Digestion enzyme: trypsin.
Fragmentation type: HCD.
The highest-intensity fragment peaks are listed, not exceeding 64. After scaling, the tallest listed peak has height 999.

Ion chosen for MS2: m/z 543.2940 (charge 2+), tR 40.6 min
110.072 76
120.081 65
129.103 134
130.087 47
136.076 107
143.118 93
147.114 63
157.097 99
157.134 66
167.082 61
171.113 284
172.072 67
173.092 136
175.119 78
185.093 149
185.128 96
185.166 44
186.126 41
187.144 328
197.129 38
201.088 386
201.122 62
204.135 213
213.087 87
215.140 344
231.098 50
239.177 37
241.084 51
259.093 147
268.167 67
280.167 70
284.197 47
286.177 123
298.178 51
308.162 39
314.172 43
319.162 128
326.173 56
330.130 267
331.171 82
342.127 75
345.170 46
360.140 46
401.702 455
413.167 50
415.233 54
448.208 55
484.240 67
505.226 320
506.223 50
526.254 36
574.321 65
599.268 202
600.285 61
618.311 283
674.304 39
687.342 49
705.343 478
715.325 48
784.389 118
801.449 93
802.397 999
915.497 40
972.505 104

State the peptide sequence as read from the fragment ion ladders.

The precursor m/z of 543.2940 at charge 2+ translates to a neutral mass of 1084.573 Da.

The y-ion series, read from the C-terminus, with a start of 19.018 (water plus a proton):
y1 147.114: +128.096 = K
y2 204.135: +57.021 = G
y3 319.162: +115.027 = D
y4 448.208: +129.046 = E
y5 505.226: +57.018 = G
y6 618.311: +113.085 = L/I
y7 705.343: +87.032 = S
y8 802.397: +97.054 = P
y10 972.505: +170.108 = perhaps A + V, or G + L/I (order unknown)
Remainder from the last y ion to MH+: 113.08 = L/I

b ladder, starting at 1.007 for a proton, read from the N-terminus:
b2 171.113: +170.106 = perhaps A + V, or G + L/I (order unknown)
b3 284.197: +113.084 = L/I

Across the two ladders, b 171.113 to the complement of y 972.505: 57.03 = G

The spectrum matches LGLPSLGEDGK, whose calculated mass is 1084.576 Da. These steps cannot tell L from I.

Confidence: 0.99
Assignments: y1-H2O at 129.103, y1-NH3 at 130.087, a2 at 143.118, y1 at 147.114, internal PS-CO at 157.097, internal PS-H2O at 167.082, b2 at 171.113, internal PS at 185.093, y2-H2O at 186.126, internal SL at 201.122, y2 at 204.135, internal GLP at 268.167, internal LPS-H2O at 280.167, b3 at 284.197, internal LPS at 298.178, y3 at 319.162, y8^2 at 401.702, y4 at 448.208, internal PSLGE at 484.240, y5 at 505.226, internal PSLGED at 599.268, y6 at 618.311, y7 at 705.343, y8-H2O at 784.389, y8 at 802.397, y10 at 972.505